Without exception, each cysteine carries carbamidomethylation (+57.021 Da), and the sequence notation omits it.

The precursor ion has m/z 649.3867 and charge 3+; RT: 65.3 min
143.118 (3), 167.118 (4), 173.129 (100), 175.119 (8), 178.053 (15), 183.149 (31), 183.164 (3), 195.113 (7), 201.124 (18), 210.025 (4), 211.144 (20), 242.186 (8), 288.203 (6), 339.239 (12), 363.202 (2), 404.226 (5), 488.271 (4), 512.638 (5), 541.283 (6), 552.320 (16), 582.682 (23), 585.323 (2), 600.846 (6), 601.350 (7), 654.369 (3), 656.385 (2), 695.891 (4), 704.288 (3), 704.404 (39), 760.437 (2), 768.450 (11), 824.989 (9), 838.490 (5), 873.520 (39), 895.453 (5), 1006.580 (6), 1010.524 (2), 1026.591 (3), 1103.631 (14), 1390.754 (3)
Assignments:
m/z 173.13: a2
m/z 175.12: y1
m/z 183.15: PL-CO internal
m/z 201.12: b2
m/z 211.14: PL internal
m/z 242.19: LK internal
m/z 339.24: PLK internal
m/z 404.23: y4
m/z 541.28: y5
m/z 582.68: y15^3
m/z 654.37: y6
m/z 695.89: y12-NH3^2
m/z 704.40: y12^2
m/z 768.45: y13^2
m/z 824.99: y14^2
m/z 873.52: y15^2
m/z 1026.59: y9
Candidate: TVPLKPQRPFKLHTAGR
Reliability: 99%
Error: +0.5 ppm
Explained intensity: 73%
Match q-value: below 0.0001
Protein: pyruvate dehydrogenase (acetyl-transferring) (LtaPh_1813400, A0A640KF87)
Neutral mass: 1945.138 Da

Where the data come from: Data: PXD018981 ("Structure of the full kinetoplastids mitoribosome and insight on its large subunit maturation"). Species listed for the study: Leishmania tarentolae and Trypanosoma cruzi cruzi. The proteins had been digested by trypsin. Analysis was carried out on Q Exactive.